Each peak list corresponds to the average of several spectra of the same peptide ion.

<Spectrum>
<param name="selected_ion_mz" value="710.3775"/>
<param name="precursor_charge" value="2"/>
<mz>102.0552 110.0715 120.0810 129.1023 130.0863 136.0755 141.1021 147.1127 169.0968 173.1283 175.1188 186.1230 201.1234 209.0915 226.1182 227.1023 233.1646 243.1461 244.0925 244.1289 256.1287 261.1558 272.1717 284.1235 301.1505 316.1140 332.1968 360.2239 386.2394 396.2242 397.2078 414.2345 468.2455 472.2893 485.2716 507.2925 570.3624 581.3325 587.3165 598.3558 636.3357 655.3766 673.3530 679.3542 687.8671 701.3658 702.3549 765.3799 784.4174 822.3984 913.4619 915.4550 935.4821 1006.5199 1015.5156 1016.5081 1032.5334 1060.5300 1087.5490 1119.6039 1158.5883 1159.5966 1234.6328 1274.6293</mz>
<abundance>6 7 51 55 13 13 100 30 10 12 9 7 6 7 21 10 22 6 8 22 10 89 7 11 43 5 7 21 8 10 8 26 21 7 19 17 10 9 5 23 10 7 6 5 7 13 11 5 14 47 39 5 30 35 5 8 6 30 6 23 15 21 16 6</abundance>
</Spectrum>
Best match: [Carbamidomethyl]-KDIALGEEFVNK [highly likely]; else K[Carbamidomethyl]DIALGEEFVNK [less likely]
The doubt is over which residue is modified.
Modified residues: carbamidomethylation on the N-terminus
Share of listed intensity explained: 70%
Backbone bonds with an ion: 11 of 11
Peak assignments under the best match: 147.1127 [y1], 261.1558 [y2], 360.2239 [y3], 507.2925 [y4], 636.3357 [y5], 765.3799 [y6], 822.3984 [y7], 935.4821 [y8], 468.2455 [y8++], 1006.5199 [y9], 1119.6039 [y10], 1234.6328 [y11], 186.1230 [b1], 301.1505 [b2], 414.2345 [b3], 485.2716 [b4], 598.3558 [b5], 655.3766 [b6], 784.4174 [b7], 913.4619 [b8], 1060.5300 [b9], 1159.5966 [b10], 129.1023 [y1-H2O], 130.0863 [y1-NH3], 243.1461 [y2-H2O], 244.1289 [y2-NH3], 284.1235 [b2-NH3], 396.2242 [b3-H2O], 397.2078 [b3-NH3], 581.3325 [b5-NH3], 386.2394 [a3], 570.3624 [a5], 1032.5334 [a9], 701.3658 [precursor-H2O++], 316.1140 [int GEE], 102.0552 [Imm-E], 120.0810 [Imm-F]

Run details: Organism(s): Escherichia coli. The peptide ions were fragmented by HCD.